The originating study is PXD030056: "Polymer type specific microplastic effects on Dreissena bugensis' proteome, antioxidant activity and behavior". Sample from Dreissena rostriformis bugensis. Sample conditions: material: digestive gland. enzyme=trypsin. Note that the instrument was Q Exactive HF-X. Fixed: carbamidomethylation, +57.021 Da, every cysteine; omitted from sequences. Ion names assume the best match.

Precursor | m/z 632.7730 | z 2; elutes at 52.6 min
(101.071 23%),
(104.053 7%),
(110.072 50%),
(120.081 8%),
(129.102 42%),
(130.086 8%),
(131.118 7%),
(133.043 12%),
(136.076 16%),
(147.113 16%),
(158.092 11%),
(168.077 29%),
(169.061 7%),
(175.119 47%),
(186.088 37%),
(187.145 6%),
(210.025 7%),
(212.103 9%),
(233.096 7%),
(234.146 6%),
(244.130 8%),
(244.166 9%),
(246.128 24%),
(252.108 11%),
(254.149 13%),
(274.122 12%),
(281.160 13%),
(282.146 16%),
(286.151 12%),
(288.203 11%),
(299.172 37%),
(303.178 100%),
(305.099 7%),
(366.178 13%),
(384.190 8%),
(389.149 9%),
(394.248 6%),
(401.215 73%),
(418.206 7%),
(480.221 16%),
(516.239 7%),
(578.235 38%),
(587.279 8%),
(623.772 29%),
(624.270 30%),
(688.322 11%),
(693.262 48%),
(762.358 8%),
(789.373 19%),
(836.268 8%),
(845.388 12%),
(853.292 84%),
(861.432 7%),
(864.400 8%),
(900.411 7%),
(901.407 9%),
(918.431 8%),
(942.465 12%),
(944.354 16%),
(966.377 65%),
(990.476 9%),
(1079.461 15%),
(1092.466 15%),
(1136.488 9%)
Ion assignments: a1 (101.071), imm. C(cam) (133.043), a2 (158.092), b2-H2O (168.077), b2-NH3 (169.061), y1 (175.119), b2 (186.088), internal-LC-CO (246.128), internal-LC (274.122), b3-H2O (281.160), b3-NH3 (282.146), y2-NH3 (286.151), b3 (299.172), y2 (303.178), internal-LCD (389.149), b4-H2O (394.248), y3 (418.206), y4 (578.235), precursor-H2O++ (623.772), precursor-H2O++ 13C (624.270), y5 (693.262), y6-NH3 (836.268), y6 (853.292), b8-H2O (944.354), y7 (966.377), y8 (1079.461), y9 (1136.488)
Candidate sequences:
1. QGILCDCDQR 99%
Modified residues: only the fixed ones; Formula: C48H81N17O19S2; Monoisotopic mass: 1263.5336 Da; Matched intensity: 60%; Cleavages seen: 9 of 9; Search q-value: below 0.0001; Observed mass: 1263.531 Da